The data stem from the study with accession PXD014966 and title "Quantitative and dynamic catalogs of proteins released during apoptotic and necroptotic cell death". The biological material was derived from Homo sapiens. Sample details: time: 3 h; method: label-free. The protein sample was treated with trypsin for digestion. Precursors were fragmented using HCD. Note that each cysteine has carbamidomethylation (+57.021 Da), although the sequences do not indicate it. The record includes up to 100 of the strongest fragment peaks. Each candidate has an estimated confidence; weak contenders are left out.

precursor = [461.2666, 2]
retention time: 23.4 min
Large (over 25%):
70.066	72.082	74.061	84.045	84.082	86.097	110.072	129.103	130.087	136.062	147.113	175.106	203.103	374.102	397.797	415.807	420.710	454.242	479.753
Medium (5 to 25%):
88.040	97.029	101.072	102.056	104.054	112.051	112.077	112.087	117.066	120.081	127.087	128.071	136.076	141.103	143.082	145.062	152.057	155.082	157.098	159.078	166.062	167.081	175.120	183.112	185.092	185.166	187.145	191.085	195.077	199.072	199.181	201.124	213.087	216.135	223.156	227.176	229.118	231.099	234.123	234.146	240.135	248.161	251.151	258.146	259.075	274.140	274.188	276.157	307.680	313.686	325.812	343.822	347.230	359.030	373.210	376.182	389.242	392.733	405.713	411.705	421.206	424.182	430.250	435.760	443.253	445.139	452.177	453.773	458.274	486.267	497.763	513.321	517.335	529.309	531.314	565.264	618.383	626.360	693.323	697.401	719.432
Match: TTTTAVISK
Estimated confidence: almost certain, 99%
Lower-ranked matches: none
Modifications: none; Chemical formula: C39H72N10O15; Calculated mass: 920.5179 Da; Backbone bonds with an ion: 6 of 8; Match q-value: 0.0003; Source protein: Diphosphomevalonate decarboxylase (MVD, P53602); Location: 50-58; Taxon: Homo sapiens
Assigned peaks:
- 72.082: immonium V
- 74.061: a1
- 84.082: immonium K-NH3
- 86.097: immonium L/I
- 129.103: y1-H2O
- 130.087: y1-NH3
- 147.113: y1
- 175.106: a2
- 185.092: b2-H2O
- 203.103: b2
- 216.135: y2-H2O
- 234.146: y2
- 274.140: int(TTA)
- 276.157: a3
- 347.230: y3
- 373.210: int(TTAV)
- 517.335: y5
- 618.383: y6
- 719.432: y7